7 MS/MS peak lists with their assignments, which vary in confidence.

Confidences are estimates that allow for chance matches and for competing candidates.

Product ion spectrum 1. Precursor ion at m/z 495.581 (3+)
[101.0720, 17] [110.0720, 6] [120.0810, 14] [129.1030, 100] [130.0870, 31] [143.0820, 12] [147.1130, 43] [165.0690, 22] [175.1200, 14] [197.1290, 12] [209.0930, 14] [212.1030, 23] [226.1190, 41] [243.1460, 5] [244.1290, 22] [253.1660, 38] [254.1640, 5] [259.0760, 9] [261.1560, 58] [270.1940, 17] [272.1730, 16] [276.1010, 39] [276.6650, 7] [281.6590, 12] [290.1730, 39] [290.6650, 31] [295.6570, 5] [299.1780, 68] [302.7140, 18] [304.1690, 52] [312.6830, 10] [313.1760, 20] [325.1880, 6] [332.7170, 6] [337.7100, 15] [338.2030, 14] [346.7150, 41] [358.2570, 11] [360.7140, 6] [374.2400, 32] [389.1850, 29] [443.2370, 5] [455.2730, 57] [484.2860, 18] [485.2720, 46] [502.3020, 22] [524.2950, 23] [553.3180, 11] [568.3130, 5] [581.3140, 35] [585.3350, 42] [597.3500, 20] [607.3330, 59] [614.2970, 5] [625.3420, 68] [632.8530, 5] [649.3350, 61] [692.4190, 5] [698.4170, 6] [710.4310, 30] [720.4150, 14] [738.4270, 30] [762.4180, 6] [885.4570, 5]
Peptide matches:
1. IRANS[+79.9663]TIM[+15.9949]QLNK (favoured)
2. IRANST[+79.9663]IM[+15.9949]QLNK (outside chance)
Measured neutral mass: 1483.721 Da
Matched peaks under the best match:
| m/z | ion |
|---|---|
| 147.1130 | y1 |
| 261.1560 | y2 |
| 374.2400 | y3 |
| 502.3020 | y4 |
| 649.3350 | y5 |
| 762.4180 | y6 |
| 270.1940 | b2 |
| 455.2730 | b4 |
| 129.1030 | y1-H2O |
| 130.0870 | y1-NH3 |
| 243.1460 | y2-H2O |
| 244.1290 | y2-NH3 |
| 484.2860 | y4-H2O |
| 485.2720 | y4-NH3 |
| 585.3350 | y5-CH4SO |
| 698.4170 | y6-CH4SO |
| 253.1660 | b2-NH3 |
| 524.2950 | b5-H3PO4 |
| 625.3420 | b6-H3PO4 |
| 313.1760 | b6-H3PO4++ |
| 738.4270 | b7-H3PO4 |
| 885.4570 | b8-H3PO4 |
| 443.2370 | b8-H3PO4++ |
| 389.1850 | internal IM[+15.9949]Q |
| 101.0720 | Imm-Q |

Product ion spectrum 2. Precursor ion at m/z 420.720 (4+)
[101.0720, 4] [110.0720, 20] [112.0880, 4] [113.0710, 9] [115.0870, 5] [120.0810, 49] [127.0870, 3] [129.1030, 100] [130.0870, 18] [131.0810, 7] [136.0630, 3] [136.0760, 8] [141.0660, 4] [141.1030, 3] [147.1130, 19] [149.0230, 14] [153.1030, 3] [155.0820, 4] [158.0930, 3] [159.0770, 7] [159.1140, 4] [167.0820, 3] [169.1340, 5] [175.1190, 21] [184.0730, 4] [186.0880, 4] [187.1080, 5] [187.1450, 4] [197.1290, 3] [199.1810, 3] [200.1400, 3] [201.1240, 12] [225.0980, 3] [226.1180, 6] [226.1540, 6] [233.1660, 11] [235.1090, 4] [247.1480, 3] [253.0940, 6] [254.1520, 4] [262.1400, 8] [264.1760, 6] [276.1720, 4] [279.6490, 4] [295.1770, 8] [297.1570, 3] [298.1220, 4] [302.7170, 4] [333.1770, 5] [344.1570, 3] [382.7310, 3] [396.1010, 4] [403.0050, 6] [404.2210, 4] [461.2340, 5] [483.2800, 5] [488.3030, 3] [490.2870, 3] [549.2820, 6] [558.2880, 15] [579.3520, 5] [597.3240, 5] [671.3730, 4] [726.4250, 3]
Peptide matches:
1. IFKPMS[+79.9663]PKLPGAADK (secure)
Explained intensity: 50%
Measured neutral mass: 1678.851 Da
Matched peaks:
| m/z | ion |
|---|---|
| 147.1130 | y1 |
| 262.1400 | y2 |
| 333.1770 | y3 |
| 461.2340 | y5 |
| 558.2880 | y6 |
| 279.6490 | y6++ |
| 671.3730 | y7 |
| 129.1030 | y1-H2O |
| 130.0870 | y1-NH3 |
| 483.2800 | y10-H3PO4++ |
| 597.3240 | y12-H3PO4++ |
| 233.1660 | a2 |
| 226.1180 | internal PGA |
| 297.1570 | internal PGAA |
| 396.1010 | internal PMS[+79.9663] |
| 120.0810 | Imm-F |

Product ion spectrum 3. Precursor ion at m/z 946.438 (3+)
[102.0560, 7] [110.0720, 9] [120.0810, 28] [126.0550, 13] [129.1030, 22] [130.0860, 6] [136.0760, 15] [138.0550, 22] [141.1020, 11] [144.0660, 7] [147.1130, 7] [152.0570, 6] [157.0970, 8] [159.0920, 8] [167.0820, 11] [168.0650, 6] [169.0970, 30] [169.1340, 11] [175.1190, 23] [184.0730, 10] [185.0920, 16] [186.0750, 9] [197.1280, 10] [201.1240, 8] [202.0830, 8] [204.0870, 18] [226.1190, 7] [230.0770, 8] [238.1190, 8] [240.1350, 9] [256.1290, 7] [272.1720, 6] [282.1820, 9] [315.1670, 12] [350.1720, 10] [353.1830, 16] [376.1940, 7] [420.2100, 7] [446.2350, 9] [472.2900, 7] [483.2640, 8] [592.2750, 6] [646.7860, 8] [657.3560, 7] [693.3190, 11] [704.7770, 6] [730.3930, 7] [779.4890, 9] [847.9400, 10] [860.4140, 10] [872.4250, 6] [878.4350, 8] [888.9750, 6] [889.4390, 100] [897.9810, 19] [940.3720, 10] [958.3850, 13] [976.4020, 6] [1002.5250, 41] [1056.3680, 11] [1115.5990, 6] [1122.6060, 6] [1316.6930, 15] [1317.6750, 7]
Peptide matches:
1. RGS[+79.9663]HATSGAAPS[+79.9663]PAISNILPVTSESNR (outside chance)
2. RGSHATS[+79.9663]GAAPS[+79.9663]PAISNILPVTSESNR (outside chance)
3. RGS[+79.9663]HATS[+79.9663]GAAPSPAISNILPVTSESNR (outside chance)
4. RGSHAT[+79.9663]SGAAPS[+79.9663]PAISNILPVTSESNR (outside chance)
Measured neutral mass: 2836.292 Da
Matched peaks under the best match:
| m/z | ion |
|---|---|
| 175.1190 | y1 |
| 376.1940 | y3 |
| 592.2750 | y5 |
| 693.3190 | y6 |
| 889.4390 | y8 |
| 1002.5250 | y9 |
| 1115.5990 | y10 |
| 1316.6930 | y12 |
| 976.4020 | b10 |
| 704.7770 | b14++ |
| 872.4250 | y8-NH3 |
| 420.2100 | b4-H3PO4 |
| 878.4350 | b10-H3PO4 |
| 958.3850 | b10-H2O |
| 240.1350 | internal AAP |
| 282.1820 | internal PAI |
| 315.1670 | internal ISN |
| 102.0560 | Imm-E |
| 110.0720 | Imm-H |

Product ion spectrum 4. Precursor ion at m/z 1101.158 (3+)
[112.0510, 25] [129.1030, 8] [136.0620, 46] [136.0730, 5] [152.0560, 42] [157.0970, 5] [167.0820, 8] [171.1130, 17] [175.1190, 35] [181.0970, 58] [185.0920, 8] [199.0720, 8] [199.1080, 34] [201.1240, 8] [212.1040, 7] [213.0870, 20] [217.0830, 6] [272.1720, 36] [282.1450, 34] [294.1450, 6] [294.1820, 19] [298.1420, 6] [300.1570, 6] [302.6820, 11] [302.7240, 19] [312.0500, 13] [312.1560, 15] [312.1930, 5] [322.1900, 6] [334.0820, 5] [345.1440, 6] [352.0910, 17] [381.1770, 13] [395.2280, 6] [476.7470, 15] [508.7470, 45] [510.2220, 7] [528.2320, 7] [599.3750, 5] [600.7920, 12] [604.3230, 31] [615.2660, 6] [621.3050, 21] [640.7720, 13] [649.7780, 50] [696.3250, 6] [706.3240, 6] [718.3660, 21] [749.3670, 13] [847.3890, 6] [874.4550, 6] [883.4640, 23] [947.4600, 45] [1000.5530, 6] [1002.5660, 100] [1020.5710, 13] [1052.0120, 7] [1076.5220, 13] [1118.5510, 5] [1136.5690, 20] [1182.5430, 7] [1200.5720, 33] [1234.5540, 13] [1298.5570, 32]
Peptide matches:
1. ETVSESVDQTSNNTVTPTIPSS[+79.9663]PTQTM[+15.9949]TPR (favoured)
2. ETVSESVDQTSNNTVTPTIPS[+79.9663]SPTQTM[+15.9949]TPR (outside chance)
Measured neutral mass: 3300.452 Da
Matched peaks under the best match:
| m/z | ion |
|---|---|
| 175.1190 | y1 |
| 272.1720 | y2 |
| 621.3050 | y5 |
| 749.3670 | y6 |
| 947.4600 | y8 |
| 1298.5570 | y11 |
| 649.7780 | y11++ |
| 706.3240 | y12++ |
| 883.4640 | y8-CH4SO |
| 508.7470 | y9-H3PO4++ |
| 1200.5720 | y11-H3PO4 |
| 1234.5540 | y11-CH4SO |
| 600.7920 | y11-H3PO4++ |
| 640.7720 | y11-H2O++ |
| 847.3890 | y15-NH3++ |
| 213.0870 | b2-H2O |
| 312.1560 | b3-H2O |
| 528.2320 | b5-H2O |
| 615.2660 | b6-H2O |
| 282.1450 | internal TPT-H2O |
| 294.1820 | internal PTI-H2O |
| 300.1570 | internal TPT |
| 312.1930 | internal PTI |
| 334.0820 | internal PSS[+79.9663]-H2O |
| 345.1440 | internal DQT |
| 352.0910 | internal PSS[+79.9663] |

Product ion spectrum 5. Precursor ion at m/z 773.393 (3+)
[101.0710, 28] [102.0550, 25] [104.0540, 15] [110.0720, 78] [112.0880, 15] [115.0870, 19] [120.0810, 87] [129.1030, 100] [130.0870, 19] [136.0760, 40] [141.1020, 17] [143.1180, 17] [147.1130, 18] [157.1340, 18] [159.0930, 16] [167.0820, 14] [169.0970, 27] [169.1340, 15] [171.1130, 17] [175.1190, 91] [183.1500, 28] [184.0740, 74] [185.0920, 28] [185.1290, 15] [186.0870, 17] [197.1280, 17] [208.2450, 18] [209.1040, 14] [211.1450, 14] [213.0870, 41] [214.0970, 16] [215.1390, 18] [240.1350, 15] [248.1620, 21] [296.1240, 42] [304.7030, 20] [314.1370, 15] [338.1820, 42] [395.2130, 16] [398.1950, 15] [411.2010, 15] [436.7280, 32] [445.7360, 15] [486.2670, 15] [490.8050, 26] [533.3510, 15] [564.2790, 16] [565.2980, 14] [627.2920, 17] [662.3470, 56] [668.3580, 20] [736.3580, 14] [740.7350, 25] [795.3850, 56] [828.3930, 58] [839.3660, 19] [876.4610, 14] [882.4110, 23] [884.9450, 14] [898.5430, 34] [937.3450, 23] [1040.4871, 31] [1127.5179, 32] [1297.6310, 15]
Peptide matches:
1. RRLS[+79.9663]ITTLGLSGTSPSASFMR (probable)
Explained intensity: 30%
Measured neutral mass: 2317.157 Da
Matched peaks:
| m/z | ion |
|---|---|
| 175.1190 | y1 |
| 795.3850 | y7 |
| 398.1950 | y7++ |
| 882.4110 | y8 |
| 1040.4871 | y10 |
| 1127.5179 | y11 |
| 1297.6310 | y13 |
| 668.3580 | b12++ |
| 248.1620 | b4-H3PO4++ |
| 304.7030 | b5-H3PO4++ |
| 395.2130 | b6-H2O++ |
| 445.7360 | b7-H2O++ |
| 490.8050 | b9-H3PO4++ |
| 740.7350 | parent-H3PO4+++ |
| 104.0540 | Imm-M |
| 112.0880 | Imm-R-NH3 |
| 120.0810 | Imm-F |

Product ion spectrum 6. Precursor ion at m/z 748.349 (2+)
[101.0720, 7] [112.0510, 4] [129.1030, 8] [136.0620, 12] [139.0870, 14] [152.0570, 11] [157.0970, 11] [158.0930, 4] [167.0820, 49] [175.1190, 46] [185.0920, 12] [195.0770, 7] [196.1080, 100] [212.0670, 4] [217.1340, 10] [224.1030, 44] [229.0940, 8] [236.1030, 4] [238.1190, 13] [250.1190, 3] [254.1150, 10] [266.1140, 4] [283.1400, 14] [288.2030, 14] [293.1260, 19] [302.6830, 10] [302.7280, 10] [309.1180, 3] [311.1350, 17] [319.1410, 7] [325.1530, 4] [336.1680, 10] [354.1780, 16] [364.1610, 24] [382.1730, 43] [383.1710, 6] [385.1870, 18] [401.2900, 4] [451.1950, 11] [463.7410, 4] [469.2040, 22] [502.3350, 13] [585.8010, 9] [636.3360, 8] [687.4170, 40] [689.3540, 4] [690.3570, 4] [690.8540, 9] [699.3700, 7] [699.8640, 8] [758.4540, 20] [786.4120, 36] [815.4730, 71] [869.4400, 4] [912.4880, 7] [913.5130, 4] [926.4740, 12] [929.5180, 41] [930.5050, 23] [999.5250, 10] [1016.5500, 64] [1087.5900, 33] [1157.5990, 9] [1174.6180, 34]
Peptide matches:
1. GS[+79.9663]PSASNGAGQTLLR (secure)
Explained intensity: 56%
Measured neutral mass: 1494.683 Da
Matched peaks:
| m/z | ion |
|---|---|
| 175.1190 | y1 |
| 288.2030 | y2 |
| 401.2900 | y3 |
| 502.3350 | y4 |
| 687.4170 | y6 |
| 758.4540 | y7 |
| 815.4730 | y8 |
| 929.5180 | y9 |
| 1016.5500 | y10 |
| 1087.5900 | y11 |
| 1174.6180 | y12 |
| 636.3360 | y13++ |
| 158.0930 | y1-NH3 |
| 912.4880 | y9-NH3 |
| 999.5250 | y10-NH3 |
| 1157.5990 | y12-NH3 |
| 224.1030 | b3-H3PO4 |
| 311.1350 | b4-H3PO4 |
| 382.1730 | b5-H3PO4 |
| 469.2040 | b6-H3PO4 |
| 157.0970 | internal PS-CO |
| 167.0820 | internal PS-H2O |
| 185.0920 | internal PS |
| 101.0720 | Imm-Q |

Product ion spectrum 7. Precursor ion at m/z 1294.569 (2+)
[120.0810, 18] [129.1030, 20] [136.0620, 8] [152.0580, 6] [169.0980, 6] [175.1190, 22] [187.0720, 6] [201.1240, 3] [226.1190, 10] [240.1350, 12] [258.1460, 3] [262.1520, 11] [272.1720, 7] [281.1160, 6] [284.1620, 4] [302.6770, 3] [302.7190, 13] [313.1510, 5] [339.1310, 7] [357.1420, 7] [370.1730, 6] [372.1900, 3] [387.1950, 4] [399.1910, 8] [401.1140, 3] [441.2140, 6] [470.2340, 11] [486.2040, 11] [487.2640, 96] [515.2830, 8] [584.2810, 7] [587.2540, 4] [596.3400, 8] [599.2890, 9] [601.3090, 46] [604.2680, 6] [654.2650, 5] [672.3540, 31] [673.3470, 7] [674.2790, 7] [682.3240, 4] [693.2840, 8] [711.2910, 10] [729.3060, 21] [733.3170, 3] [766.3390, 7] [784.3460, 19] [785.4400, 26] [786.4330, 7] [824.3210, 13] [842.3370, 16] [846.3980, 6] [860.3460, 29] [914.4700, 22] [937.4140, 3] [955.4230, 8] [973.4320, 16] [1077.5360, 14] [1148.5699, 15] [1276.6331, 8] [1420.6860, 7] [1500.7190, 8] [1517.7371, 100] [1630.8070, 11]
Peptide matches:
1. ADSTLS[+79.9663]DGMLPGSQAYELANPQSR (uncertain)
2. ADST[+79.9663]LSDGMLPGSQAYELANPQSR (outside chance)
3. ADS[+79.9663]TLSDGMLPGSQAYELANPQSR (outside chance)
Measured neutral mass: 2587.123 Da
Matched peaks under the best match:
| m/z | ion |
|---|---|
| 175.1190 | y1 |
| 262.1520 | y2 |
| 487.2640 | y4 |
| 601.3090 | y5 |
| 672.3540 | y6 |
| 785.4400 | y7 |
| 914.4700 | y8 |
| 1077.5360 | y9 |
| 1148.5699 | y10 |
| 1276.6331 | y11 |
| 1420.6860 | y13 |
| 1517.7371 | y14 |
| 1630.8070 | y15 |
| 187.0720 | b2 |
| 470.2340 | y4-NH3 |
| 584.2810 | y5-NH3 |
| 1500.7190 | y14-NH3 |
| 357.1420 | b4-H2O |
| 729.3060 | b8-H3PO4 |
| 860.3460 | b9-H3PO4 |
| 973.4320 | b10-H3PO4 |
| 226.1190 | internal PQ |
| 313.1510 | internal PQS |
| 370.1730 | internal PGSQ |
| 441.2140 | internal PGSQA |

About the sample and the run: Source species: Neurospora crassa. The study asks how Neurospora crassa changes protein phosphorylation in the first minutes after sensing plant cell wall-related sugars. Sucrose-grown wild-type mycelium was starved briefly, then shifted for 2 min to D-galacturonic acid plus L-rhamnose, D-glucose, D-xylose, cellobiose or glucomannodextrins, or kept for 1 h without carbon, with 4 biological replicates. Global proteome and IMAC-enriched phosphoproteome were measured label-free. The enzyme used for digestion was trypsin. These spectra were measured on Q Exactive.